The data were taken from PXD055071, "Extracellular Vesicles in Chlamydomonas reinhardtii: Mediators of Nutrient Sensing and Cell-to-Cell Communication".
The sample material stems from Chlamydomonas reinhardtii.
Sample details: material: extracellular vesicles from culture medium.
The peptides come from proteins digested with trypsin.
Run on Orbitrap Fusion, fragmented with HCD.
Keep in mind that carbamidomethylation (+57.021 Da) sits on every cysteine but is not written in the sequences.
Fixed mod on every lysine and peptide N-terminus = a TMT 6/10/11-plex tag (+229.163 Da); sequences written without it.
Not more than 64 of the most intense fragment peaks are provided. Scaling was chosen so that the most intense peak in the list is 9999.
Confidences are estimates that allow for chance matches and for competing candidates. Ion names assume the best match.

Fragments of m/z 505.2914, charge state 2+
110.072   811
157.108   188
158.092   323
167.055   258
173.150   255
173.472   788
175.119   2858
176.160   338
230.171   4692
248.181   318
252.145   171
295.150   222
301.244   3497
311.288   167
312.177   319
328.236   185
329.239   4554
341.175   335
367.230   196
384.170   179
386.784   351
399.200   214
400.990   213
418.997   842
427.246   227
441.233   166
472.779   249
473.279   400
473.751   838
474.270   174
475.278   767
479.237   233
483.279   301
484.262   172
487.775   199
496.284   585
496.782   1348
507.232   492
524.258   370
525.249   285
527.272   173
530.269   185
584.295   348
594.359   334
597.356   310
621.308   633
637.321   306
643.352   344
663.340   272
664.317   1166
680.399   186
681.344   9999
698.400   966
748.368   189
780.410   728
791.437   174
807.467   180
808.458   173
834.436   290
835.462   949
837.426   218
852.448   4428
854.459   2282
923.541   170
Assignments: y7 681.344, whole tag 230.171, b1 329.239, a1 301.244, y1 175.119, precursor-NH3²⁺ 496.782, y7-NH3 664.317, b6 698.400, b7 835.462, Imm-H 110.072, precursor-H2O²⁺ 496.284, PGGGTH internal 507.232, y6 584.295, y7²⁺ 341.175, y1-NH3 158.092, y2 312.177, b5 597.356, y2-NH3 295.150, y1-H2O 157.108, b6-H2O 680.399, a7 807.467, y5 527.272
Interpretation: VPGGGTHR, 98%
Modified residues: only the fixed ones | Error: +1.5 ppm | Intensity explained: 64% | Bonds covered: 6 of 7 | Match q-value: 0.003 | Source protein: Large ribosomal subunit protein uL4 C-terminal domain-containing protein (CHLRE_09g397697v5, A8J0I0) | Residues: 79-86 | Measured neutral mass: 1008.568 Da